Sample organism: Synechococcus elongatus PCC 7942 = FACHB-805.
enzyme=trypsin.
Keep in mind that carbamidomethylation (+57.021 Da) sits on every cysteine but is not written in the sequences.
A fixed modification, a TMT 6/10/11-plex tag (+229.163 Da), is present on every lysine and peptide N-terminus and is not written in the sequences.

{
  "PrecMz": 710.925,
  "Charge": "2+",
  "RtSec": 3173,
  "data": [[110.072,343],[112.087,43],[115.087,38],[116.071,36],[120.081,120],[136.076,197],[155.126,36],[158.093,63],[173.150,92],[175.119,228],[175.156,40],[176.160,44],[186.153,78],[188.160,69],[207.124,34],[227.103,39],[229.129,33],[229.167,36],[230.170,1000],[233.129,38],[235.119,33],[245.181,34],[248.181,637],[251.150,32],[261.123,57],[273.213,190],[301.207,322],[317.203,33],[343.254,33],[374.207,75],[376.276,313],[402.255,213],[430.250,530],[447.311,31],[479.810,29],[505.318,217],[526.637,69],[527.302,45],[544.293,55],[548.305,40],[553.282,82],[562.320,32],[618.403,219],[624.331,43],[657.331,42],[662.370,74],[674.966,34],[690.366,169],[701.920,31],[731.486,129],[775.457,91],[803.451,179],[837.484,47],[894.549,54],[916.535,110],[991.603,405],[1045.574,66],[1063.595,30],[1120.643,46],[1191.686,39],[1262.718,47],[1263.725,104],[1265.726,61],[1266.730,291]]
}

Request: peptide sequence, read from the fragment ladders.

Precursor neutral mass is 1419.835 Da (m/z 710.925, charge state 2+).

Series: y; read from: C-terminus; start: water plus a proton (19.018):
y1 376.276: +357.258 = K(+229.16)
y2 505.318: +129.042 = E
y3 618.403: +113.085 = L/I
y4 731.486: +113.083 = L/I
y5 894.549: +163.063 = Y
y6 991.603: +97.054 = P
y7 1120.643: +129.040 = E
The whole peptide (MH+) lies 300.20 above the last y ion, matching A with the terminal +229.16

b ions read from the N-terminal end; the starting point is a proton (1.007):
b1 301.207: +300.200 = A with the terminal +229.16
b2 430.250: +129.043 = E
b3 527.302: +97.052 = P
b4 690.366: +163.064 = Y
b5 803.451: +113.085 = L/I
b6 916.535: +113.084 = L/I
b7 1045.574: +129.039 = E
From the last b ion up to MH+ less water: 357.26 = K(+229.16)

Spectrum assigned to AEPYLIEK (calc. 1419.838 Da). The steps do not tell L from I, so the letters chosen there are not shown by the ladders.

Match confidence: 99%
Matched peaks:
136.076 Y immonium
227.103 int EP
230.170 intact tag
233.129 int PY-28
261.123 int PY
273.213 a1
301.207 b1
374.207 int PYL
376.276 y1
402.255 a2
430.250 b2
505.318 y2
527.302 b3
618.403 y3
662.370 a4
690.366 b4
701.920 precursor-18^2
731.486 y4
775.457 a5
803.451 b5
894.549 y5
916.535 b6
991.603 y6
1045.574 b7
1120.643 y7